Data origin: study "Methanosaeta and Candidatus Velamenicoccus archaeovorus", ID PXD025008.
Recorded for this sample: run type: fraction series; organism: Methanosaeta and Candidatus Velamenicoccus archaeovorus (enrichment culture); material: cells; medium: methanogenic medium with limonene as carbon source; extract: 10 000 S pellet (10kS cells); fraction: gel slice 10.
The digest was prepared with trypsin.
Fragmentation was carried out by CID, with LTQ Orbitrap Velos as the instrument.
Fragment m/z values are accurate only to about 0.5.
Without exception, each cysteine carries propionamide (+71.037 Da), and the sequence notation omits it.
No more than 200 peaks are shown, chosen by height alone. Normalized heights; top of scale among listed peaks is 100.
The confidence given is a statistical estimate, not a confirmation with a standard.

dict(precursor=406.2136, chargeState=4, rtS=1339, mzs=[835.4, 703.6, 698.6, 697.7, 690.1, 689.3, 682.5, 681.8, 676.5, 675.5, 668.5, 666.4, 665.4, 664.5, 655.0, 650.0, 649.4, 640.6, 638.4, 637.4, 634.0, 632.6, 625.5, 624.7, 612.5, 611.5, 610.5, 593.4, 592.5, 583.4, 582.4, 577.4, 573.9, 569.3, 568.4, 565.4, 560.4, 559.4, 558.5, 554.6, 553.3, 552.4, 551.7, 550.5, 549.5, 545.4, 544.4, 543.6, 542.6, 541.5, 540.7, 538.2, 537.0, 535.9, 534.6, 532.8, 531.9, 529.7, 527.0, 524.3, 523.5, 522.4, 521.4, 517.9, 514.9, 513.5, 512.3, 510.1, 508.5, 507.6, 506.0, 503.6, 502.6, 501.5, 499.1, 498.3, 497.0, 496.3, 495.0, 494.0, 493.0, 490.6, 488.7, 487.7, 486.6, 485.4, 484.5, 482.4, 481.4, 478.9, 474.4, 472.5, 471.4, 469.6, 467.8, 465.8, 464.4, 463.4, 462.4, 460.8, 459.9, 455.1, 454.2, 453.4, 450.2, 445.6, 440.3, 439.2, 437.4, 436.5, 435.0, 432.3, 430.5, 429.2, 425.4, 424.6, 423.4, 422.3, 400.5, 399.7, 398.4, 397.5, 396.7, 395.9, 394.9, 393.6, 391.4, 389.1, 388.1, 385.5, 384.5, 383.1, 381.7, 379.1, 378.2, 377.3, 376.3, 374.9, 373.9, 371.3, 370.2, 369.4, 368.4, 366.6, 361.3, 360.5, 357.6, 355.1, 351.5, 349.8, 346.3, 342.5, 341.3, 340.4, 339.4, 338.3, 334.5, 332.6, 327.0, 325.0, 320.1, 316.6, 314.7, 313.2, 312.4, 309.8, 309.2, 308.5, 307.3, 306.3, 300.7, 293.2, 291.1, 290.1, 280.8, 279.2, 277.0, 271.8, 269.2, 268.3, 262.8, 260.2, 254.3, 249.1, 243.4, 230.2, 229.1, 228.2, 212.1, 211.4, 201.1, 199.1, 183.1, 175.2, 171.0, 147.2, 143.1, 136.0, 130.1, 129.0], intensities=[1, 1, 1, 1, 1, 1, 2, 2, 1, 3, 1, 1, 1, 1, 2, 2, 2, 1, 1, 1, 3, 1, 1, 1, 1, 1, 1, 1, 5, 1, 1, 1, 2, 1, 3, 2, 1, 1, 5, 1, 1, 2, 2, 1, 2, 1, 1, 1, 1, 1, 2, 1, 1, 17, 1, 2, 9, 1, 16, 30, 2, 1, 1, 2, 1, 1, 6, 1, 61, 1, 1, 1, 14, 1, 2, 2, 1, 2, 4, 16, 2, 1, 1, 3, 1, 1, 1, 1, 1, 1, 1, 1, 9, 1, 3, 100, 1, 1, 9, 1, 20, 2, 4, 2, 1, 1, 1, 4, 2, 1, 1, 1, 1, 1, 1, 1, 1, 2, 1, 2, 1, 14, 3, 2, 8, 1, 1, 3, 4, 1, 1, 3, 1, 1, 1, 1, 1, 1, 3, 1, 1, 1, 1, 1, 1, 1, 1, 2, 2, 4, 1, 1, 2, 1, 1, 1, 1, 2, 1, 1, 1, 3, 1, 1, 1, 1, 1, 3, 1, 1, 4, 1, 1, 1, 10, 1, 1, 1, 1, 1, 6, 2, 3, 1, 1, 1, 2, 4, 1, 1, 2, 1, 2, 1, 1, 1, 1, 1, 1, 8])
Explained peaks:
m/z 280.8: y4++
m/z 675.5: y5 +D
m/z 471.4: y7++ +EH
m/z 535.9: y8++ +E
m/z 592.5: y9++ +I
m/z 465.8: y11+++ +PN
m/z 508.5: y12+++ +K
m/z 228.2: b2 +VK
m/z 439.2: b4 +PN
m/z 341.3: b6++ +IE
m/z 531.9: b9++ +EHD
m/z 462.4: y7-H2O++
m/z 527.0: y8-H2O++
m/z 524.3: a5
m/z 502.6: y12-H2O+++ or y12-NH3+++
m/z 440.3: b4 iso1
m/z 676.5: y5 iso1
Suggested sequence: VKPNIEEHDYHIK
Confidence: very strong, 99%
Elemental formula: C73H112N20O22; Calculated mass: 1620.8260 Da; Precursor error: -0.4 ppm; Intensity explained: 50%; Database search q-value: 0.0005; Precursor neutral mass: 1620.825 Da; Residues whose order the peaks leave open: P3-N4, E7-H8, Y10-K13